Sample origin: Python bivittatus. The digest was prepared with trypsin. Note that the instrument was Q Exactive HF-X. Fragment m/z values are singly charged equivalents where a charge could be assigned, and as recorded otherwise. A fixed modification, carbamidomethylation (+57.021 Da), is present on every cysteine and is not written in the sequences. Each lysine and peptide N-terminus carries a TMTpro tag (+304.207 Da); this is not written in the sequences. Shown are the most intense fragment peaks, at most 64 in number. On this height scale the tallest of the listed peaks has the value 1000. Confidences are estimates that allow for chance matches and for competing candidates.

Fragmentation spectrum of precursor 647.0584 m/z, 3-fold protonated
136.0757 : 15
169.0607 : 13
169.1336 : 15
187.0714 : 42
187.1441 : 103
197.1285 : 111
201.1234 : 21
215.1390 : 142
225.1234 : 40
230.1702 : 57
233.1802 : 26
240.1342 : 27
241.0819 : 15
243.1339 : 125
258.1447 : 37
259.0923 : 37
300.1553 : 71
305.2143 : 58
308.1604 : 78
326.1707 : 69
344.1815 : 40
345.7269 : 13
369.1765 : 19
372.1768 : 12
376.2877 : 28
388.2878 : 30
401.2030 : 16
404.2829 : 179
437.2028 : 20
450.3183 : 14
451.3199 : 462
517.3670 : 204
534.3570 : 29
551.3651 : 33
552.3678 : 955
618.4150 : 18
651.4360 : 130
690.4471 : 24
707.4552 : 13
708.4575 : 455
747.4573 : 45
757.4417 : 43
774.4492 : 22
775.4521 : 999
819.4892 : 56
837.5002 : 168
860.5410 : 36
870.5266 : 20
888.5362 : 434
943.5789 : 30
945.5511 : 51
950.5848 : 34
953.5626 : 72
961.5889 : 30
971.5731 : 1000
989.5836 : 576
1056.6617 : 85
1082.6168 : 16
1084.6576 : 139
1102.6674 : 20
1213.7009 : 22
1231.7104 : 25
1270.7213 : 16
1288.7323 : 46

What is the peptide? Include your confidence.
VLEELTLEGVTK, probability 0.99

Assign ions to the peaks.
int. EG-H2O 169.0607, int. EG 187.0714, int. LT-CO 187.1441, int. LT-H2O 197.1285, int. VT 201.1234, int. LT 215.1390, int. LE-H2O 225.1234, int. GVT-H2O 240.1342, int. EE-H2O 241.0819, int. LE 243.1339, int. GVT 258.1447, int. EE 259.0923, int. LEG 300.1553, intact tag 305.2143, int. ELT-H2O 326.1707, int. ELT 344.1815, y4-H2O++ 345.7269, int. LEE 372.1768, a1 376.2877, int. TLEG 401.2030, b1 404.2829, y1 451.3199, b2 517.3670, y2-H2O 534.3570, y2 552.3678, a3 618.4150, y3 651.4360, y4-H2O 690.4471, y4 708.4575, a4 747.4573, b4-H2O 757.4417, b4 775.4521, y5-H2O 819.4892, y5 837.5002, a5 860.5410, b5-H2O 870.5266, b5 888.5362, y6 950.5848, a6 961.5889, b6-H2O 971.5731, b6 989.5836, b7-H2O 1084.6576, b7 1102.6674, b8-H2O 1213.7009, b8 1231.7104, b9-H2O 1270.7213, b9 1288.7323

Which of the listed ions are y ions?
y1, y2, y3, y4, y5 and y6.